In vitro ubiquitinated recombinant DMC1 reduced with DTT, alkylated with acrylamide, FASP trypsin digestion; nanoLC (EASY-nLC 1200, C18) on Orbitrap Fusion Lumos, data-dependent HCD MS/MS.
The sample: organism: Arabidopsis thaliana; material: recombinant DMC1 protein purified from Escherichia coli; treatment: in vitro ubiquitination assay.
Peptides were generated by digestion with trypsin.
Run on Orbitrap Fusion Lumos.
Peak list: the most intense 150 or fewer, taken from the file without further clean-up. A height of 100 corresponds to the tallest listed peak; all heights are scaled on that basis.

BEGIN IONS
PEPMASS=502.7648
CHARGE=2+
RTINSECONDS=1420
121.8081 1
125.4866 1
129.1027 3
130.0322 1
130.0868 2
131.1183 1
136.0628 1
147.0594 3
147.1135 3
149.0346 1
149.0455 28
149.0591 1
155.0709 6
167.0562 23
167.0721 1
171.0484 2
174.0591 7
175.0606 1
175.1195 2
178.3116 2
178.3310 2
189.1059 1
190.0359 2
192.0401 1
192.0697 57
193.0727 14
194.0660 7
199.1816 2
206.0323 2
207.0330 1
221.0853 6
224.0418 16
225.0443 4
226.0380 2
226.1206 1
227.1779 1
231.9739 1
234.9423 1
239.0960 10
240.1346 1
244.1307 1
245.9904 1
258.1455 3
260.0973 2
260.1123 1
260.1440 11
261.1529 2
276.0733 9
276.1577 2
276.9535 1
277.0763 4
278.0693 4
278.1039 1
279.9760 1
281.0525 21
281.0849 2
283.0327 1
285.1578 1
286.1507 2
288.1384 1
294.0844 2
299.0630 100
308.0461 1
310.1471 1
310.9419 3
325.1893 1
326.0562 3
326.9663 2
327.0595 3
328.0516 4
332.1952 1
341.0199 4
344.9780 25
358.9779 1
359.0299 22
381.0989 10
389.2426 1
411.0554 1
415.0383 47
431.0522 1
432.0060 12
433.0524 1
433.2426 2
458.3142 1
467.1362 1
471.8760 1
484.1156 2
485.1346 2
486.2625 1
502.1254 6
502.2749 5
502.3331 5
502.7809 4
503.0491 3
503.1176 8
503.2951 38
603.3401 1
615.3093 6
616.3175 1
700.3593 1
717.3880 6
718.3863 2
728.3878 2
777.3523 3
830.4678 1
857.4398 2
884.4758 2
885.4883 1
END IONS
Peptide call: C(pam)INGITANK (90%)
Mods: propionamide on C1
Chemical formula: C41H73N13O14S
Error: +3.0 ppm
Neutral mass: 1003.515 Da
Peaks accounted for:
y1-H2O 129.1027
y1-NH3 130.0868
a1 147.0594
y1 147.1135
y2-NH3 244.1307
a2 260.1440
y2 261.1529
b2 288.1384
y3 332.1952
y4 433.2426
y6 603.3401
y7-NH3 700.3593
y7 717.3880
y7+i 718.3863
y8 830.4678